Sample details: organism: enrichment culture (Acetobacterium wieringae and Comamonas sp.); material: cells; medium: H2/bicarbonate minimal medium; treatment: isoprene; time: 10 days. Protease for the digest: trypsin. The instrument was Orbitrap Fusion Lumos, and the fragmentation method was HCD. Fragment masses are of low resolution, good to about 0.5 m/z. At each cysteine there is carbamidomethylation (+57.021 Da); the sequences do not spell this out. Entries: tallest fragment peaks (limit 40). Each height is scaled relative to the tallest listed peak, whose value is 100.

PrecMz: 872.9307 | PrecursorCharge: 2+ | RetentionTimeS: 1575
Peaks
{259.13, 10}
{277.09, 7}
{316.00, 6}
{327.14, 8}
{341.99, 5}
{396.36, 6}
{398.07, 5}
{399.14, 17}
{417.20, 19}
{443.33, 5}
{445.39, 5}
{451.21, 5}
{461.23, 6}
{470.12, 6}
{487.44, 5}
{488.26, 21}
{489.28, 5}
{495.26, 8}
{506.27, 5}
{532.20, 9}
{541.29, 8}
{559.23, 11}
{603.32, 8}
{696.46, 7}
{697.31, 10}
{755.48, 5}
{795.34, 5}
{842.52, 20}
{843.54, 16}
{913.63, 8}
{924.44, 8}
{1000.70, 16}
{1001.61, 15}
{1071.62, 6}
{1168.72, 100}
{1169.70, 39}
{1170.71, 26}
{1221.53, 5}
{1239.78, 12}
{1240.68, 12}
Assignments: 445.39: y5; 603.32: y7; 842.52: y10; 913.63: y11; 1000.70: y12; 1168.72: y14; 1239.78: y15; 277.09: b2; 506.27: b5; 259.13: b2-H2O; 417.20: b4-H2O; 488.26: b5-H2O; 559.23: b6-H2O; 489.28: b5-H2O isotope; 1169.70: y14 isotope
Likeliest peptide: EM[+15.9949]TGAAPASAPAASAAGAVK
Match confidence: highly likely, 90%
Other possibilities: nothing close
PTMs: oxidation on M2
Elemental formula: C72H121N21O27S
Intensity explained: 57%
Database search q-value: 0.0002
Precursor neutral mass: 1743.847 Da